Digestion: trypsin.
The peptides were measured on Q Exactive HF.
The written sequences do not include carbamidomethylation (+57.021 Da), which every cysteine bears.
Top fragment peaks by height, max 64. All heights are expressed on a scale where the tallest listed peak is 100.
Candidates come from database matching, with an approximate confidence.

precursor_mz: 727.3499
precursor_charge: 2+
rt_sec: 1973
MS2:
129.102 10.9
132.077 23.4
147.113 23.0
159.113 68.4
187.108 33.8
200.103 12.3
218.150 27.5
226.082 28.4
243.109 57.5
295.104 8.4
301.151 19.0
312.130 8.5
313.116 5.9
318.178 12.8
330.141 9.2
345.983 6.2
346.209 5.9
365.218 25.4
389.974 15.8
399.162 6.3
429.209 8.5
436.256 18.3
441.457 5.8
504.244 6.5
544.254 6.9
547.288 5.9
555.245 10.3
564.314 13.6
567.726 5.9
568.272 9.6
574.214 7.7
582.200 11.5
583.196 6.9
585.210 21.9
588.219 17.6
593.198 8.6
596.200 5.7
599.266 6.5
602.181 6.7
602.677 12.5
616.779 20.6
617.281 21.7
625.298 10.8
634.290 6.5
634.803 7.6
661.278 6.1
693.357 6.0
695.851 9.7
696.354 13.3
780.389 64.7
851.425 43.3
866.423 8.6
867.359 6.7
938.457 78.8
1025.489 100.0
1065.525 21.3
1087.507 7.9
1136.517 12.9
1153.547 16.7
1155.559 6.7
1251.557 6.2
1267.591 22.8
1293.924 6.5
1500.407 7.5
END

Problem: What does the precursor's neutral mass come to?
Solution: Taking the proton mass 1.00728 off the m/z and then multiplying by 2 gives 1452.685 Da.

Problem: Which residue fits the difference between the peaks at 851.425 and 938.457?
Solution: The interval measures 87.032 and matches serine (S), residue mass 87.032.

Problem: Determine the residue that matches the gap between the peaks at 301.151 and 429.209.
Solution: The difference is 128.058, which corresponds to glutamine (Q), residue mass 128.059.

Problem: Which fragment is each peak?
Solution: 147.113 = y1 +K, 218.150 = y2 +A, 365.218 = y3 +F, 436.256 = y4 +A, 564.314 = y5 +Q, 693.357 = y6 +E, 780.389 = y7 +S, 851.425 = y8 +A, 938.457 = y9 +S, 1025.489 = y10 +S, 1153.547 = y11 +Q, 1267.591 = y12 +N, 187.108 = b2 +SV, 301.151 = b3 +N, 429.209 = b4 +Q, 129.102 = y1-H2O, 547.288 = y5-NH3, 504.244 = y10-H2O++, 1136.517 = y11-NH3, 568.272 = y11-H2O++, 625.298 = y12-H2O++, 159.113 = a2, 200.103 = internal QA, 243.109 = internal NQ, 312.130 = internal NQS-H2O, 330.141 = internal NQS

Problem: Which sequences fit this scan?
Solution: SVNQSSASEQAFAK
ID confidence: high

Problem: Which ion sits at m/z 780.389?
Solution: You are looking at y7 at m/z 780.389, which corresponds to the last 7 residues (SEQAFAK), charge 1+.

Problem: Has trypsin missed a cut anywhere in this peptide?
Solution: No missed sites.

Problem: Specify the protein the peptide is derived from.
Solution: PDZ domain-containing protein (CYJ91_07000, A0AAP8J267, Lacticaseibacillus rhamnosus), residues 79 to 92; the same sequence is also encoded elsewhere (other genes: 2).

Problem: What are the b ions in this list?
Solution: b2, b3 and b4.